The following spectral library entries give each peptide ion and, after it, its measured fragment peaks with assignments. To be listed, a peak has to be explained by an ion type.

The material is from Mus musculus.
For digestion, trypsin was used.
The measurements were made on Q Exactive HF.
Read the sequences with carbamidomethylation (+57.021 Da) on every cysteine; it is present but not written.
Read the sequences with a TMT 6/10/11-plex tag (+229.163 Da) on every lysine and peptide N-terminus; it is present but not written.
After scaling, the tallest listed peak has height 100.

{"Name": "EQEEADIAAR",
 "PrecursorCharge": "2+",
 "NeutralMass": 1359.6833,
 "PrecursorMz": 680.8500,
 "mzs": [1115.544, 1044.507, 1002.485, 985.464, 984.477, 931.423, 913.410, 874.425, 816.395, 745.358, 717.362, 616.317, 588.320, 545.305, 528.279, 487.272, 459.277, 430.278, 413.252, 387.152, 359.213, 331.218, 317.193, 316.114, 300.169, 258.109, 246.156, 240.098, 230.171, 229.130, 185.129, 175.119, 158.093, 157.109, 143.082, 115.087, 112.087, 102.056, 101.072],
 "intensities": [6.1, 9.1, 9.3, 4.5, 3.2, 100.0, 4.1, 4.9, 11.3, 24.6, 8.0, 15.8, 7.7, 3.4, 3.6, 15.2, 4.9, 83.5, 6.0, 3.3, 24.7, 18.7, 7.4, 3.3, 7.6, 5.2, 6.4, 4.2, 61.8, 15.2, 5.3, 62.7, 21.6, 3.4, 3.7, 8.5, 8.2, 7.6, 4.3],
 "annotation": ["b8", "b7", "y9", "y9-17", "y9-18", "b6", "b6-18", "y8", "b5", "b4", "a4", "b3", "a3", "y5", "y5-17", "b2", "a2", "y4", "y4-17", "internal QEE", "b1", "a1", "y3", "internal EAD", "y3-17", "internal QE", "y2", "internal QE-18", "tag ion", "y2-17", "internal IA", "y1", "y1-17", "y1-18", "internal AA", "internal AA-28", "imm. R-17", "imm. E", "imm. Q"]}
ID confidence: confident

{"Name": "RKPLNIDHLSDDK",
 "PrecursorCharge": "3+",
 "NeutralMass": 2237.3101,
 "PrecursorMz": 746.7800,
 "mzs": [1295.821, 1278.790, 1067.709, 1058.535, 1050.682, 943.506, 932.031, 874.517, 806.447, 773.489, 741.106, 740.773, 716.945, 708.434, 693.363, 648.415, 639.902, 606.332, 590.902, 582.388, 534.359, 525.845, 491.304, 386.272, 376.276, 253.094, 251.150, 230.171, 223.156, 110.072],
 "intensities": [18.4, 6.1, 5.4, 4.0, 3.2, 25.1, 6.9, 8.3, 19.9, 3.7, 7.4, 3.4, 18.0, 7.9, 43.6, 100.0, 30.6, 9.2, 5.0, 4.2, 19.6, 9.9, 28.3, 8.1, 44.0, 5.9, 7.2, 58.5, 6.1, 18.8],
 "annotation": ["b7", "b7-17", "b5", "y7", "b5-17", "y6", "b12^2", "b11^2", "y5", "b9^2", "precursor-17^3", "precursor-18^3", "b8^2", "b8-17^2", "y4", "b7^2", "b7-17^2", "y3", "b6^2", "b6-17^2", "b5^2", "b5-17^2", "y2", "b1", "y1", "internal DH", "internal HL", "tag ion", "internal HL-28", "imm. H"]}
ID confidence: confident

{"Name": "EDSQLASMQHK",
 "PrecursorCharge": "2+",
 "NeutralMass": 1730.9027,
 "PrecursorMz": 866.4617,
 "mzs": [1258.682, 1219.582, 1091.528, 960.486, 942.477, 930.506, 873.456, 859.468, 802.409, 774.422, 772.435, 689.332, 661.337, 641.393, 624.369, 561.273, 533.277, 513.336, 474.240, 376.277, 359.213, 331.218, 230.171, 110.072, 101.072],
 "intensities": [4.1, 4.6, 4.0, 10.3, 4.9, 10.5, 14.5, 6.7, 15.6, 7.4, 4.1, 27.6, 10.5, 5.1, 5.8, 13.9, 4.9, 24.1, 27.3, 41.1, 11.1, 11.1, 100.0, 40.9, 5.6],
 "annotation": ["y9", "b9", "b8", "b7", "b7-18", "y6", "b6", "y5", "b5", "a5", "y4", "b4", "a4", "y3", "y3-17", "b3", "a3", "y2", "b2", "y1", "b1", "a1", "tag ion", "imm. H", "imm. Q"]}
ID confidence: confident

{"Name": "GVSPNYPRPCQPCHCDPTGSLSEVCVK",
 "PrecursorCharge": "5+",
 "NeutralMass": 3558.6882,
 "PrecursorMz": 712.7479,
 "mzs": [1077.980, 940.450, 871.921, 847.453, 833.040, 819.461, 804.030, 743.377, 734.445, 718.989, 684.390, 680.647, 679.350, 670.209, 635.376, 627.303, 550.808, 475.345, 473.293, 413.124, 386.260, 376.276, 358.266, 343.163, 318.192, 287.192, 260.107, 232.112, 230.171, 217.083, 201.124, 199.108, 199.072, 189.087, 183.113, 173.129, 171.113, 136.076, 133.043, 110.072, 102.056],
 "intensities": [23.9, 13.9, 24.1, 6.7, 3.4, 4.0, 4.6, 24.4, 12.5, 64.3, 12.9, 4.7, 5.6, 7.2, 69.2, 4.2, 6.5, 55.5, 13.5, 6.8, 8.7, 100.0, 3.3, 3.9, 5.4, 3.7, 5.7, 13.6, 37.4, 8.0, 3.8, 4.3, 5.3, 3.9, 5.9, 3.4, 4.1, 12.8, 15.2, 26.3, 11.8],
 "annotation": ["b16^2", "b14^2", "b13^2", "b6", "b20^3", "a6", "b19^3", "b11^2", "y4", "b16^3", "b5", "b15^3", "b10^2", "internal PCHCD", "y3", "b14^3", "b8^2", "y2", "b3", "internal HCD", "b2", "y1", "a2", "internal PTGS", "y3^2", "b1", "internal VC", "internal VC-28", "tag ion", "internal SE", "internal SL", "internal PT", "internal SE-18", "internal SE-28", "internal SL-18", "internal SL-28", "internal PT-28", "imm. Y", "imm. C(cam)", "imm. H", "imm. E"]}
ID confidence: confident

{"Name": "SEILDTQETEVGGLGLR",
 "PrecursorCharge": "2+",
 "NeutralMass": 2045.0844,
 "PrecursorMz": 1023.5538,
 "mzs": [1600.867, 1487.772, 1374.689, 1357.664, 1259.662, 1158.615, 1145.594, 1030.557, 1016.548, 1015.047, 901.513, 888.491, 800.464, 787.442, 672.416, 671.422, 572.354, 559.330, 531.335, 515.335, 446.246, 418.251, 345.225, 328.199, 317.203, 289.208, 271.177, 230.171, 230.114, 175.119, 171.113, 158.093, 143.118, 112.088, 102.056, 101.072],
 "intensities": [5.1, 10.3, 12.5, 4.7, 35.3, 4.4, 6.3, 6.7, 7.3, 4.8, 14.9, 8.9, 4.7, 45.1, 21.9, 20.9, 9.2, 33.4, 15.1, 4.1, 71.4, 23.7, 5.5, 7.3, 21.5, 10.1, 4.9, 100.0, 4.2, 40.7, 3.8, 12.5, 5.2, 5.4, 4.3, 4.5],
 "annotation": ["y15", "y14", "y13", "b10-18", "y12", "y11", "b8", "y10", "b7", "precursor-17^2", "y9", "b6", "y8", "b5", "b4", "y7", "y6", "b3", "a3", "y5", "b2", "a2", "y3", "y3-17", "b1", "a1", "y2-17", "tag ion", "internal TQ", "y1", "internal GL", "y1-17", "internal GL-28", "imm. R-17", "imm. E", "imm. Q"]}
ID confidence: confident

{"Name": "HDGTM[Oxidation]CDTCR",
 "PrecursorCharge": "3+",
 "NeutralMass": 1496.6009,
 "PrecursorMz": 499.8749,
 "mzs": [794.293, 711.255, 693.239, 640.325, 622.316, 612.333, 551.225, 539.278, 482.258, 436.198, 367.230, 339.235, 335.150, 318.123, 311.661, 270.143, 267.110, 241.632, 230.171, 184.118, 175.119, 158.093, 133.043, 112.087, 110.072],
 "intensities": [11.5, 45.7, 5.8, 23.5, 28.9, 20.1, 41.5, 31.5, 41.1, 73.7, 50.2, 6.2, 20.5, 20.5, 47.8, 56.5, 9.3, 41.2, 61.7, 27.3, 100.0, 26.1, 20.2, 25.2, 80.7],
 "annotation": ["y6-64", "y5", "y5-18", "b4", "b4-18", "a4", "y4", "b3", "b2", "y3", "b1", "a1", "y2", "y2-17", "b4-18^2", "b3^2", "y4-18^2", "b2^2", "tag ion", "b1^2", "y1", "y1-17", "imm. C(cam)", "imm. R-17", "imm. H"]}
ID confidence: confident